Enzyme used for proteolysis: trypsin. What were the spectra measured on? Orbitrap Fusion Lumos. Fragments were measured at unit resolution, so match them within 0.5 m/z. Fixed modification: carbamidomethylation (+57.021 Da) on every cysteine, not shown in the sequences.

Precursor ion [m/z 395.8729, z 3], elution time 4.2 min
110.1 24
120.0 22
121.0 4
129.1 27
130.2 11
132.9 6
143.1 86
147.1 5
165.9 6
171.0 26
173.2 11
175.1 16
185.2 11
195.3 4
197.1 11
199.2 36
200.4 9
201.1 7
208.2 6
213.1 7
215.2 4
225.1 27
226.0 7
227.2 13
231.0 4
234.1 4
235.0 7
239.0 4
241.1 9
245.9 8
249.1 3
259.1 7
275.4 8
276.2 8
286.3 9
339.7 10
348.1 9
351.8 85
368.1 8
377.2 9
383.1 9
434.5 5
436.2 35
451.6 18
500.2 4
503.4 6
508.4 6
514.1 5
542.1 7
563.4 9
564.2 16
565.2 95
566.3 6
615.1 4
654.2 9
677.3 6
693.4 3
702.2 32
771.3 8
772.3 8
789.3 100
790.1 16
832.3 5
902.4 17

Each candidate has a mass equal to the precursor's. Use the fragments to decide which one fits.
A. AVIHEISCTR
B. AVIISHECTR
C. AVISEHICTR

Result: B, AVIISHECTR.

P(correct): 99%
Identified fragments: H immonium = 110.1 | a2 = 143.1 | b2 = 171.0 | y1 = 175.1 | b4++ = 199.2 | y2-NH3 = 259.1 | y2 = 276.2 | y5++ = 351.8 | y3 = 436.2 | y7++ = 451.6 | y8++ = 508.4 | y4 = 565.2 | y4 isotope = 566.3 | y5 = 702.2 | y6-H2O = 771.3 | y6 = 789.3 | y6 isotope = 790.1 | y7 = 902.4